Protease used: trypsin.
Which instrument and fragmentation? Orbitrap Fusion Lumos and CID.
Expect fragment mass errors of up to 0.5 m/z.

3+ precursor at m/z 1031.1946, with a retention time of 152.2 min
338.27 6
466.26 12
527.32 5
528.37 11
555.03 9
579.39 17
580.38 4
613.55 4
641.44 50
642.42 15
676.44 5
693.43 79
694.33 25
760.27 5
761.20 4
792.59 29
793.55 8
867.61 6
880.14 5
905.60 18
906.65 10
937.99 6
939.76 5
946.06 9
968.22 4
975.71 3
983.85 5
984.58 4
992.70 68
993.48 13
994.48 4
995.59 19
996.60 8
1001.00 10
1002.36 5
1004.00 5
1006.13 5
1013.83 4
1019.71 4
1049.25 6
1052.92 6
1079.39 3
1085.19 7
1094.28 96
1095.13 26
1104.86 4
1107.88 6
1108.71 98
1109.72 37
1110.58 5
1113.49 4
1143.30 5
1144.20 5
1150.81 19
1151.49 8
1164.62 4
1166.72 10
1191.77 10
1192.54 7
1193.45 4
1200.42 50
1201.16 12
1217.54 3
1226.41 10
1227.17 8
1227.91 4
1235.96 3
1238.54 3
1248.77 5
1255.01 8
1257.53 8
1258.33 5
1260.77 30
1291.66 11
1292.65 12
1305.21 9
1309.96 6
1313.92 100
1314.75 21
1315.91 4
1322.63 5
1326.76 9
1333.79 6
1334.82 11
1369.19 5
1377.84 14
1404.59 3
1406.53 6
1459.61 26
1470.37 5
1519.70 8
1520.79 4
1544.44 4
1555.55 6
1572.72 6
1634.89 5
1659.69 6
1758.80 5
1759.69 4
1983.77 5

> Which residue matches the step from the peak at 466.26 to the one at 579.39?
Gap: 113.13 | Match: leucine or isoleucine (L/I) | Residue mass: 113.08

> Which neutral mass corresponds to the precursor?
3090.562 Da; that is (m/z − 1.00728) times 3.

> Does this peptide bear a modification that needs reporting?
Yes, the peptide is modified: a TMT 6/10/11-plex tag on the N-terminus and carbamidomethylation on C14.

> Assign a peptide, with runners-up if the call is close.
[+229.1629]-ALNIPEQLPQWDMC[+57.0215]NFLVNLQYR [0.99]

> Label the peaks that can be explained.
338.27 y2, 466.26 y3, 528.37 b3, 555.03 b8++, 579.39 y4, 580.38 y4 isotope, 641.44 b4, 642.42 b4 isotope, 676.44 y5-NH3, 693.43 y5, 694.33 y5 isotope, 792.59 y6, 793.55 y6 isotope, 867.61 b6, 880.14 y13++, 905.60 y7, 906.65 y7 isotope, 992.70 y15++, 995.59 b7, 996.60 b7 isotope, 1049.25 y16++, 1085.19 b16-H2O++, 1094.28 b16++, 1108.71 b8, 1109.72 b8 isotope, 1150.81 b17++, 1166.72 y9, 1200.42 b18++, 1226.41 y19++, 1313.92 b20++, 1326.76 y10, 1333.79 b10, 1377.84 b21++, 1459.61 b22++, 1572.72 y12, 1634.89 b12, 1758.80 y13, 1759.69 y13 isotope

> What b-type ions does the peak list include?
b3, b4, b6, b7, b8, b10, b12, b16, b17, b18, b20, b21 and b22.

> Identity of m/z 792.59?
m/z 792.59 is labelled y6, which refers to the last 6 residues (VNLQYR), charge 1+.